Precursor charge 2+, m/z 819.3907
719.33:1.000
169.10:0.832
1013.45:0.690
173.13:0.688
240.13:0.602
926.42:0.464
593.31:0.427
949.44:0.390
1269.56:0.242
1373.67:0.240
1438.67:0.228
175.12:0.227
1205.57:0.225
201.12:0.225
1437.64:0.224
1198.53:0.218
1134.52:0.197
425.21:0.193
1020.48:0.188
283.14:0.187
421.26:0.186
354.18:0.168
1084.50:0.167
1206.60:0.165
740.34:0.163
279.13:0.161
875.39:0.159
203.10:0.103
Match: TVPAANASWM(+15.99)GDFVR (0.99)
Mass error: +0.0 ppm | Cleavages seen: 10 of 14 | Residues the ladder does not order: T1-V2, P3-A4, G11-D12, F13-V14
Peaks accounted for:
- y13²⁺, 719.33
- PA internal, 169.10
- y8, 1013.45
- a2, 173.13
- PAA internal, 240.13
- y7, 926.42
- y5, 593.31
- y11, 1269.56
- y13-CH4SO, 1373.67
- y1, 175.12
- y11-CH4SO, 1205.57
- b2, 201.12
- y13, 1437.64
- y10, 1198.53
- y9-CH4SO, 1020.48
- y3, 421.26
- PAAN internal, 354.18
- y9, 1084.50
- y6, 740.34

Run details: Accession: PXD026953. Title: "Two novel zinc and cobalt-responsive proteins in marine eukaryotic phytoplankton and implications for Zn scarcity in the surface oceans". Recorded for this sample: organism: Thalassiosira pseudonana; strain: CCMP1335; material: whole cells; treatment: cobalt added (no zinc); time: log phase; medium: EDTA-buffered trace metal seawater medium. The peptides come from proteins digested with trypsin. Instrument for these spectra: Q Exactive.